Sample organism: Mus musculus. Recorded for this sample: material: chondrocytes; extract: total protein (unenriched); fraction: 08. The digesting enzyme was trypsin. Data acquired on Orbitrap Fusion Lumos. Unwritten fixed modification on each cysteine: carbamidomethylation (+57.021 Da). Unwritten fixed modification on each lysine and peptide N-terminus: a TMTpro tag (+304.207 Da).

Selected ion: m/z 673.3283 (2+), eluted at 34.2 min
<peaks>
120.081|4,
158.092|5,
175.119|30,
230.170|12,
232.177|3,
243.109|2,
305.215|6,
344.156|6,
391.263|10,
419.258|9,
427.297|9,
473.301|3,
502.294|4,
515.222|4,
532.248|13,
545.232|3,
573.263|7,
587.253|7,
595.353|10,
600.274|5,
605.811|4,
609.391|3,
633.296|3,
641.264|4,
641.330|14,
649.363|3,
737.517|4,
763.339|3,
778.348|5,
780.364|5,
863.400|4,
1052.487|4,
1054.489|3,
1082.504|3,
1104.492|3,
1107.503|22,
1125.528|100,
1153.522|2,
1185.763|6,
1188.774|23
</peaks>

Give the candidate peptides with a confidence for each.
NM[Oxidation]FTNQDR
Confidence: 99%

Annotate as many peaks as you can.
175.119	y1 +R
532.248	y4 +NQD
633.296	y5 +T
780.364	y6 +F
419.258	b1 +N
158.092	y1-17
515.222	y4-17
763.339	y6-17
863.400	y7-64
502.294	b2-64
649.363	b3-64
1153.522	b7-18
391.263	a1
641.330	precursor-64^2+
344.156	internal TNQ
120.081	imm(F)
305.215	whole tag